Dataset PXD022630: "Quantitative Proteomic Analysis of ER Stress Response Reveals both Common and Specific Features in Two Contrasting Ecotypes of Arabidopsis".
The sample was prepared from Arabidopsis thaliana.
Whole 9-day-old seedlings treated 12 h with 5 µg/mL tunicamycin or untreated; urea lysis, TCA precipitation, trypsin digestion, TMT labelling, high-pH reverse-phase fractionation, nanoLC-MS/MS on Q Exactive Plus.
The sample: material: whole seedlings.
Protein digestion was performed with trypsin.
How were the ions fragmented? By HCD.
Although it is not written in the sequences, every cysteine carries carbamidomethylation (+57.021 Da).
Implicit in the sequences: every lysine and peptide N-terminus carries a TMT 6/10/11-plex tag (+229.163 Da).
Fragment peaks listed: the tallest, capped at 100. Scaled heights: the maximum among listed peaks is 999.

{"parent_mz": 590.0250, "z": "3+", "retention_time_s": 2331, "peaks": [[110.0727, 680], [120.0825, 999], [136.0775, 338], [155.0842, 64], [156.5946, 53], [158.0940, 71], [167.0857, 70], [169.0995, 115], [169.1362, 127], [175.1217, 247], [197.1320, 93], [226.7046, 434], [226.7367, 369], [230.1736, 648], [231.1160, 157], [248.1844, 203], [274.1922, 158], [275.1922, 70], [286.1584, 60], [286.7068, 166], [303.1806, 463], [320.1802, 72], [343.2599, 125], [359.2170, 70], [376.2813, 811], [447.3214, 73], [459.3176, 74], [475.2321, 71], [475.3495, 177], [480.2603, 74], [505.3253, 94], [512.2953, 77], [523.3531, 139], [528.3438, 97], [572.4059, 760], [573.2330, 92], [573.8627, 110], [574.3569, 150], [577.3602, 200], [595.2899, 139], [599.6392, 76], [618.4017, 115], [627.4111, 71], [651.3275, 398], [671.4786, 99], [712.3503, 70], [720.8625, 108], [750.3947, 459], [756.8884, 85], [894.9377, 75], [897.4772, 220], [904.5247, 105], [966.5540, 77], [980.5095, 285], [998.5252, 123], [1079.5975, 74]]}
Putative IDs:
1. EYEVFTVVPVK	very high, 99%
Molecular formula: C79[13C]8H136N14[15N]2O22
Calculated mass: 1767.0224 Da
Precursor mass error: +17.4 ppm
Backbone bonds with an ion: 9 of 10
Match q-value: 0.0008
Precursor neutral mass: 1767.053 Da
Residues whose order the peaks leave open: Y2-E3
Interpreted peaks:
immonium F 120.0825
immonium Y 136.0775
VP-CO internal 169.1362
VP internal 197.1320
cleaved tag 230.1736
y3++ 286.7068
b1+ 359.2170
y1+ 376.2813
y2+ 475.3495
y3+ 572.4059
b3+ 651.3275
y4+ 671.4786
b4+ 750.3947
b5+ 897.4772
b6-H2O+ 980.5095
b6+ 998.5252
b7-H2O+ 1079.5975